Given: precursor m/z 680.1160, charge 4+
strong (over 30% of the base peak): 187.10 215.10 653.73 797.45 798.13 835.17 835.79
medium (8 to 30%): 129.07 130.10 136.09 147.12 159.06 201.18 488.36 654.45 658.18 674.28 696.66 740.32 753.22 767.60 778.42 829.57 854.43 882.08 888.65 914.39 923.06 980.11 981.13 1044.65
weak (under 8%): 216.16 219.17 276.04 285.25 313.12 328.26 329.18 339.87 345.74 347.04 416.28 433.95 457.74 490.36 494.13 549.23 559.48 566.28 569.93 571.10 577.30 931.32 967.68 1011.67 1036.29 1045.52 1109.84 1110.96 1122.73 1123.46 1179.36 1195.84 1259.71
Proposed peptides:
- TILGNMEPPRGPPVSGAEPSRAVGTVK - 0.90
PTMs: none
Molecular formula: C117H197N35O37S
Precursor mass error: +0.7 ppm
Bond coverage: 8 of 26
Source protein: non-specific serine/threonine protein kinase (Araf, E9Q0P8)
Taxon: Mus musculus
Observed mass: 2716.435 Da
Annotation: y1-H2O = 129.07, y1-NH3 = 130.10, y1 = 147.12, a2 = 187.10, b2 = 215.10, b3 = 328.26, y3 = 347.04, y9^2+ = 457.74, y20^3+ = 653.73, y16-H2O^2+ = 767.60, y23^3+ = 778.42, y24^3+ = 797.45, y25^3+ = 835.17, y9 = 914.39, y20^2+ = 980.11, y21^2+ = 1044.65, y24^2+ = 1195.84

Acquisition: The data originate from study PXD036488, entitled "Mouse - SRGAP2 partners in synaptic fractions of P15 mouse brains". The analysed material came from Mus musculus. The sample: strain: Swiss; material: brain synaptic membrane fraction; time: postnatal day 15; extract: co-immunoprecipitation, on-bead tryptic digest. Peptides were generated by digestion with trypsin. These are HCD spectra acquired on Orbitrap Fusion. Fragment masses are of low resolution, good to about 0.5 m/z.